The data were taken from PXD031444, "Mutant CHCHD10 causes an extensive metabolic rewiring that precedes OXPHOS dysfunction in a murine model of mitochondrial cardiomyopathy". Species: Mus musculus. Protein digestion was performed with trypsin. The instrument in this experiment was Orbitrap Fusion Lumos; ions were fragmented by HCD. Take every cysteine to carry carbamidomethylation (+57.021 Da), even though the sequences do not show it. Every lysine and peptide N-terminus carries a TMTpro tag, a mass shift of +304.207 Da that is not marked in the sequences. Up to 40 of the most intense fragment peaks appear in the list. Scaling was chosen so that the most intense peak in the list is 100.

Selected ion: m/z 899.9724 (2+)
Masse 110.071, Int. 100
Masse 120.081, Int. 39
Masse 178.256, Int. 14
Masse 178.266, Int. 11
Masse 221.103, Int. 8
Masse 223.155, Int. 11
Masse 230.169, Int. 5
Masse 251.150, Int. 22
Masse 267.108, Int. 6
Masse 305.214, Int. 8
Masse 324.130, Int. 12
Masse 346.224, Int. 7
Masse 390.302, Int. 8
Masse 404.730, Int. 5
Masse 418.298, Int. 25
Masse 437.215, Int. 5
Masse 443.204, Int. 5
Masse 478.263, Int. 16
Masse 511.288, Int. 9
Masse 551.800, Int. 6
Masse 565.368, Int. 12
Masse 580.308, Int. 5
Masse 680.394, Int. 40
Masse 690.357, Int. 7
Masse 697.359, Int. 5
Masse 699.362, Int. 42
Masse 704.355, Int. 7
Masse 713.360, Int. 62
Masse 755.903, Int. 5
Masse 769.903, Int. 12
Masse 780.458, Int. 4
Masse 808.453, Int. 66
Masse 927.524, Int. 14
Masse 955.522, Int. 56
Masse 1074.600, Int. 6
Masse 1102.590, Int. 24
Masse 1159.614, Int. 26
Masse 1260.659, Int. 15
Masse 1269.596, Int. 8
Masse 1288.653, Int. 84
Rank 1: LFDQFFGEHLLE (0.99)
PTMs: only the fixed ones; Mass error: +2.2 ppm; Cleavages seen: 10 of 11; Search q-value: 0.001; Protein: Alpha-crystallin B chain (Cryab, P23927); Residues the ladder does not order: L11-E12
Explained peaks:
* 511.29 = y4
* 697.36 = y6
* 418.30 = b1
* 565.37 = b2
* 680.39 = b3
* 808.45 = b4
* 955.52 = b5
* 1102.59 = b6
* 1159.61 = b7
* 1288.65 = b8
* 713.36 = b9 2+
* 769.90 = b10 2+
* 704.36 = b9-H2O 2+
* 390.30 = a1
* 780.46 = a4
* 927.52 = a5
* 1074.60 = a6
* 1260.66 = a8
* 223.16 = internal HL-CO
* 251.15 = internal HL
* 267.11 = internal EH
* 324.13 = internal GEH
* 437.22 = internal GEHL
* 110.07 = imm. H
* 120.08 = imm. F
* 305.21 = tag ion